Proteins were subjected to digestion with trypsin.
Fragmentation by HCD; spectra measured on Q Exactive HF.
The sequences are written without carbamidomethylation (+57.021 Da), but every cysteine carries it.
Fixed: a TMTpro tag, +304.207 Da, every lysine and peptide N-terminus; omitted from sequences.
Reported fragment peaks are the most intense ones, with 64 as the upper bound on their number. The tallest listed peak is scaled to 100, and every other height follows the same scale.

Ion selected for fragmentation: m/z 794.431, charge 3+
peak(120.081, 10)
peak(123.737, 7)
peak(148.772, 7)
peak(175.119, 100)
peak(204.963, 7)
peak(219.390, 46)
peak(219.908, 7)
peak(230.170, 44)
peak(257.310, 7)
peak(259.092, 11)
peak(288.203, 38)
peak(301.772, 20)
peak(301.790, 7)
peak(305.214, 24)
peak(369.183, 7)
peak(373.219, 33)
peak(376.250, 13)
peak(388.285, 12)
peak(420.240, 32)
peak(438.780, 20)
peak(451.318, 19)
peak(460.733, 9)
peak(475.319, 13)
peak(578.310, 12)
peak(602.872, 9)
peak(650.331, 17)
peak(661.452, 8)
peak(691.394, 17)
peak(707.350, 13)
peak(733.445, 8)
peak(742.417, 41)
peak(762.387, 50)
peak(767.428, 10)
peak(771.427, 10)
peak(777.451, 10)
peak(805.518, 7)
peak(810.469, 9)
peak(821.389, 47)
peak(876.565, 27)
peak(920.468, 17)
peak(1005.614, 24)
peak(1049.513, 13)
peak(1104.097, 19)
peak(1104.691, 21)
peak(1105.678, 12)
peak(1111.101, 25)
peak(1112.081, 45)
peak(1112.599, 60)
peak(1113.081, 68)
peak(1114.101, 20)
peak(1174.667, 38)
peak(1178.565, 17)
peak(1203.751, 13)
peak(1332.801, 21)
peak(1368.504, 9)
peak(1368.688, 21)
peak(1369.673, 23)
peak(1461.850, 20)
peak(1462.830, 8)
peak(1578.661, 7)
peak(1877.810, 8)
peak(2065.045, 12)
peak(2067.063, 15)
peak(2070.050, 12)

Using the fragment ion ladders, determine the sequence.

With m/z 794.431 and charge 3+, the precursor has a neutral mass of 2380.271 Da.

For the y series, read from the C-terminus and start from water plus a proton (19.018):
y1 175.119: +156.101 = R
y3 373.219: +198.100 = a gap consistent with P + T
y4 805.518: +432.299 = K(+304.21)
y5 876.565: +71.047 = A
y6 1005.614: +129.049 = E
y7 1104.691: +99.077 = V
y8 1203.751: +99.060 = V
y9 1332.801: +129.050 = E
y10 1461.850: +129.049 = E
MH+ minus the last y ion: 919.43 = residues left unassigned

b ions, from the N-terminus, starting at a proton (1.007):
b1 420.240: +419.233 = D with the terminal +304.21
b3 650.331: +230.091 = a gap consistent with E + T, or M + V
b4 707.350: +57.019 = G
b5 821.389: +114.039 = N
b6 920.468: +99.079 = V
b7 1049.513: +129.045 = E
b8 1178.565: +129.052 = E

Reading, N- to C-terminus: D[gap 230.091]GNVEEVVEAK[gap 198.100]R (unresolved stretches are given as masses).

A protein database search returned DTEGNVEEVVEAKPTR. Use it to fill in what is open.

- TE: calculated 230.090, observed 230.091
- PT: calculated 198.100, observed 198.100
Whole peptide: calculated 2380.273 Da, measured 2380.271.

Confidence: very high
Peak assignments: 175.119 -> y1, 373.219 -> y3, 805.518 -> y4, 876.565 -> y5, 438.780 -> y5++, 1005.614 -> y6, 1104.691 -> y7, 1203.751 -> y8, 1332.801 -> y9, 1461.850 -> y10, 420.240 -> b1, 650.331 -> b3, 707.350 -> b4, 821.389 -> b5, 920.468 -> b6, 1049.513 -> b7, 1178.565 -> b8, 1104.097 -> b15++, 305.214 -> intact tag